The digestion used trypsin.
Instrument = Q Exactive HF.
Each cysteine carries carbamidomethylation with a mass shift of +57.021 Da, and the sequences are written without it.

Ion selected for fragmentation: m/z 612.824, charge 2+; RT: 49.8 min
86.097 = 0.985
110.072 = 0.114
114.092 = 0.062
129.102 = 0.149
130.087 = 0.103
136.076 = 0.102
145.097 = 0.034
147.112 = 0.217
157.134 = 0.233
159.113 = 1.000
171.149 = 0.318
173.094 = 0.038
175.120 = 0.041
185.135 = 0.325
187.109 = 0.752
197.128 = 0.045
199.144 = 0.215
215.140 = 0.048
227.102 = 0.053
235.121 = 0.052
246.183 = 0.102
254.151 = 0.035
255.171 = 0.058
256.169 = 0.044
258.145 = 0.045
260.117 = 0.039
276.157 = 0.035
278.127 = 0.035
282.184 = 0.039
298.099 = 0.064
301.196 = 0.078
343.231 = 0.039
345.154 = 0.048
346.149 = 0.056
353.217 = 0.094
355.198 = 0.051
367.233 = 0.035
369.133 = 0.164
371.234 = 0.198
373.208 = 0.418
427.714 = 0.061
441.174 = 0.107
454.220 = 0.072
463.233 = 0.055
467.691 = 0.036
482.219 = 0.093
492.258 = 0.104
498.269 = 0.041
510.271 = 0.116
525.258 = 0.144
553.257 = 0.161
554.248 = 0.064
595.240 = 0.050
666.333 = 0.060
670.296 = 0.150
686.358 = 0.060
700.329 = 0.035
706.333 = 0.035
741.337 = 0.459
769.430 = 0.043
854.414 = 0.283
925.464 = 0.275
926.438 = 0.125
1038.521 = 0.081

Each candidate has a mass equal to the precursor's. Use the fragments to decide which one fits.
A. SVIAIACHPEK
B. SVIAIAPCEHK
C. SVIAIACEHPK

A

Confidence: secure, 99%
Annotation: {"y1": 147.11, "y2": 276.16, "y3": 373.21, "y4": 510.27, "y5": 670.30, "y6": 741.34, "y7": 854.41, "y7++": 427.71, "y8": 925.46, "y8++": 463.23, "y9": 1038.52, "b2": 187.11, "b4": 371.23, "y1-H2O": 129.10, "y1-NH3": 130.09, "y2-H2O": 258.15, "y3-H2O": 355.20, "y4-H2O": 492.26, "y8-H2O++": 454.22, "b3-H2O": 282.18, "b4-H2O": 353.22, "a2": 159.11, "int. PE": 227.10, "int. HP": 235.12, "int. AIA": 256.17, "int. CH": 298.10, "int. ACH": 369.13, "int. IACH": 482.22, "imm L/I": 86.10, "imm H": 110.07}